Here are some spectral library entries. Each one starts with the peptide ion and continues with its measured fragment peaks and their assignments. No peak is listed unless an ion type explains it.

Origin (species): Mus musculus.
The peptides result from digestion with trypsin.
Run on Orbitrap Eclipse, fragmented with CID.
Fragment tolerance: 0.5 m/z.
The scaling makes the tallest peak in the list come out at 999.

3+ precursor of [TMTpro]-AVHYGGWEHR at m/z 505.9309
MZ = 306.7 | i = 999 | id = b3(2+)
MZ = 741.4 | i = 926 | id = y6
MZ = 475.4 | i = 787 | id = b2
MZ = 602.7 | i = 715 | id = b8(2+)
MZ = 452.7 | i = 712 | id = y7(2+)
MZ = 904.5 | i = 666 | id = y7
MZ = 612.4 | i = 416 | id = b3
MZ = 312.2 | i = 384 | id = y2
MZ = 388.4 | i = 373 | id = b4(2+)
MZ = 671.4 | i = 330 | id = b9(2+)
MZ = 416.7 | i = 271 | id = b5(2+)
MZ = 742.5 | i = 228 | id = y6 isotope
MZ = 445.5 | i = 143 | id = b6(2+)
MZ = 538.3 | i = 130 | id = b7(2+)
MZ = 376.3 | i = 120 | id = b1
MZ = 905.5 | i = 114 | id = y7 isotope
MZ = 175.1 | i = 93 | id = y1
MZ = 627.5 | i = 82 | id = y4
MZ = 441.4 | i = 71 | id = y3
MZ = 613.3 | i = 67 | id = b3 isotope
MZ = 594.0 | i = 60 | id = b8-H2O(2+)
MZ = 476.5 | i = 53 | id = b2 isotope
Confidence in the match: confident, 99%

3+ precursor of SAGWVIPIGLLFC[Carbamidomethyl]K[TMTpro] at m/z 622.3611
MZ = 611.3 | i = 999 | id = y2
MZ = 758.5 | i = 527 | id = y3
MZ = 683.4 | i = 470 | id = y9(2+)
MZ = 554.6 | i = 385 | id = b11(2+)
MZ = 596.4 | i = 341 | id = b6-H2O
MZ = 379.6 | i = 302 | id = y3(2+)
MZ = 451.2 | i = 281 | id = y1
MZ = 521.5 | i = 250 | id = y6(2+)
MZ = 436.3 | i = 179 | id = y4(2+)
MZ = 759.5 | i = 165 | id = y3 isotope
MZ = 871.5 | i = 164 | id = y4
MZ = 1107.7 | i = 163 | id = b11
MZ = 614.5 | i = 139 | id = b6
MZ = 732.9 | i = 120 | id = y10(2+)
MZ = 483.2 | i = 119 | id = b5-H2O
MZ = 984.5 | i = 95 | id = y5
MZ = 994.5 | i = 90 | id = b10
MZ = 707.9 | i = 69 | id = b13(2+)
Confidence in the match: confident, 99%

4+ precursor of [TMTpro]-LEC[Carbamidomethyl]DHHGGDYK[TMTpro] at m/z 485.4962
MZ = 442.7 | i = 999 | id = b9(3+)
MZ = 451.3 | i = 725 | id = y1
MZ = 663.3 | i = 623 | id = b9(2+)
MZ = 745.0 | i = 159 | id = b10(2+)
MZ = 654.4 | i = 144 | id = b9-H2O(2+)
MZ = 614.6 | i = 131 | id = y2
MZ = 548.9 | i = 113 | id = b6(2+)
MZ = 452.3 | i = 111 | id = y1 isotope
MZ = 307.8 | i = 105 | id = y2(2+)
MZ = 465.1 | i = 99 | id = y9(3+)
MZ = 418.3 | i = 97 | id = b1
MZ = 696.9 | i = 88 | id = y9(2+)
MZ = 616.9 | i = 72 | id = y8(2+)
MZ = 547.3 | i = 65 | id = b2
MZ = 822.4 | i = 45 | id = b4
Confidence in the match: confident, 99%